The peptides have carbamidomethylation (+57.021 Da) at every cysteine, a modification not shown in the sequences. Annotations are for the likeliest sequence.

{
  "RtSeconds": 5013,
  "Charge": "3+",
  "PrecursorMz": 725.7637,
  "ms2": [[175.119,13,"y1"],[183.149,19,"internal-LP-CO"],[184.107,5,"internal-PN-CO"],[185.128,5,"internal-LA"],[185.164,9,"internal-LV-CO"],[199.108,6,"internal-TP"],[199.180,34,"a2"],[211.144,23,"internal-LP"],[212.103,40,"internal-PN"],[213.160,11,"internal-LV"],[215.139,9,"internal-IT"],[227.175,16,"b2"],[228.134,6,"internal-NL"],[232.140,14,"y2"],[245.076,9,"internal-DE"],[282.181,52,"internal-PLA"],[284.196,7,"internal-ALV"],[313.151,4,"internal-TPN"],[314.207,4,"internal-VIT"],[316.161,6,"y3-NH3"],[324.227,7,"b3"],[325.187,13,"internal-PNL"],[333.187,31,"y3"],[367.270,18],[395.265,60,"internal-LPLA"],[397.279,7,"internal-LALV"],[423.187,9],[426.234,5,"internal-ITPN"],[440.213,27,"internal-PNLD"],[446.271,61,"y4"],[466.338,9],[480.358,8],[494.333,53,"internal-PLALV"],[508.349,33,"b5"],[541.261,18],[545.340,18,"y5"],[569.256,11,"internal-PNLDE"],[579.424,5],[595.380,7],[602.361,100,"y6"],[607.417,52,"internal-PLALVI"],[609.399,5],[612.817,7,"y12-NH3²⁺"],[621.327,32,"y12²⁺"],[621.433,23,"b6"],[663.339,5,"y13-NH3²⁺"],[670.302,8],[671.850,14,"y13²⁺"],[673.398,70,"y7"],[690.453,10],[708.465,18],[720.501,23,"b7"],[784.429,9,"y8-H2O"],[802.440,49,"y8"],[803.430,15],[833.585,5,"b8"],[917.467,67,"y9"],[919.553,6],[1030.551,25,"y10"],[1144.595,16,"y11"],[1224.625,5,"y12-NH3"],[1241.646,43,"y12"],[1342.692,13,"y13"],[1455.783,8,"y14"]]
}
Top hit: LLPLALVITPNLDEAGVLTGR
ID confidence: high
Alternative assignments: nothing close
PTMs: none
Calculated mass: 2174.2675 Da
Precursor mass error: +0.8 ppm
Matched intensity: 90%

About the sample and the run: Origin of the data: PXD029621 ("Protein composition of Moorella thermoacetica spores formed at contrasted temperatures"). The sample comes from Moorella thermoacetica ATCC 39073. The study asks how sporulation temperature affects the structure and protein composition of Moorella thermoacetica spores. Spores were produced at the optimal (55 °C) or low-limit (45 °C) temperature, and total spore protein extracts were compared by label-free shotgun proteomics on three biological replicates per temperature. The digesting enzyme was trypsin. Acquisition details: instrument Exactive Plus, fragmentation HCD.